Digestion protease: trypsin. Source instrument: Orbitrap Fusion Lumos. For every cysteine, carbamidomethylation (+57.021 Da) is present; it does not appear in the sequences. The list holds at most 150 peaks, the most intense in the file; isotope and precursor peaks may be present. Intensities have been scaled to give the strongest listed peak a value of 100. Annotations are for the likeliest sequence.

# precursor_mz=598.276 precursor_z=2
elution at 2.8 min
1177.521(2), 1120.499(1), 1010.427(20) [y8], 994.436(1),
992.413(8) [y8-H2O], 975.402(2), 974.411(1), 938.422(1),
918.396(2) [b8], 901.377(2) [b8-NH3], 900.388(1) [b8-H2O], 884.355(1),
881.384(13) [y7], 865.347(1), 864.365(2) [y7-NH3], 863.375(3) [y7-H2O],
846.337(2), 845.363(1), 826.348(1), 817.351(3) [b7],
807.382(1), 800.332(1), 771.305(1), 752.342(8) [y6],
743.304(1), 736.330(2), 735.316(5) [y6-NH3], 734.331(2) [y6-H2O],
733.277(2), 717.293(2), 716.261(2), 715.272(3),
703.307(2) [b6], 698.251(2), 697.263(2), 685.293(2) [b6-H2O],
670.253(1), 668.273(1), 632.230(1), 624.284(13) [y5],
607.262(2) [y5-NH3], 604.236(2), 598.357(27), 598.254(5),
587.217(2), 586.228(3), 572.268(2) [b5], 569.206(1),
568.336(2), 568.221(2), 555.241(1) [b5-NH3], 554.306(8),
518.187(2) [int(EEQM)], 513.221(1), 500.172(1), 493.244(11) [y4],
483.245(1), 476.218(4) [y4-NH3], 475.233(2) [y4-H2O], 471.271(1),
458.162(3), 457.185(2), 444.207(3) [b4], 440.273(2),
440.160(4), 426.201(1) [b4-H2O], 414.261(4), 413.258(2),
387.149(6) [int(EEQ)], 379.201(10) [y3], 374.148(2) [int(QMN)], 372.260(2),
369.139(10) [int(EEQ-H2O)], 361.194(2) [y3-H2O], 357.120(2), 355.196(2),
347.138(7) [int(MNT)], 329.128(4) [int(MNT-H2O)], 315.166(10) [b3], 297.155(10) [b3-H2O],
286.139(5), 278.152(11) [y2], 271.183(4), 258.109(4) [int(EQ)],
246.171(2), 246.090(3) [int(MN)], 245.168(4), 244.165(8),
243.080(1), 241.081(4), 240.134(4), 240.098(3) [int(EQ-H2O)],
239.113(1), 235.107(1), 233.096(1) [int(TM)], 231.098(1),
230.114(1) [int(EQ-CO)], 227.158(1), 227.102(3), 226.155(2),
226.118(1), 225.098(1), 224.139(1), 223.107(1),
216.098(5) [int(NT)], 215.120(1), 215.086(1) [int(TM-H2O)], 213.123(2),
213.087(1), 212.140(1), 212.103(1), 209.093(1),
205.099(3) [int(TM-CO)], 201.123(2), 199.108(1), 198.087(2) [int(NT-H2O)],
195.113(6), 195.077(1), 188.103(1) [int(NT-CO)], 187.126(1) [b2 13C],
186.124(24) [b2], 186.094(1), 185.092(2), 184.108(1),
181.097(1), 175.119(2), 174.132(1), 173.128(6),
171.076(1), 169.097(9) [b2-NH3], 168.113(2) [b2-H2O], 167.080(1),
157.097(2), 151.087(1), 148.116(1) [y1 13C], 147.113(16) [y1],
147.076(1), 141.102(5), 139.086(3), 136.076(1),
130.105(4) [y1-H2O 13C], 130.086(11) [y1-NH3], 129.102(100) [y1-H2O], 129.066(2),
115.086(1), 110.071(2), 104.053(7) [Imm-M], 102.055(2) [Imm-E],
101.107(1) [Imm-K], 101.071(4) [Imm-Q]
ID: GKEEQMNTMK
Conf.: almost certain
Molecular formula: C47H82N14O18S2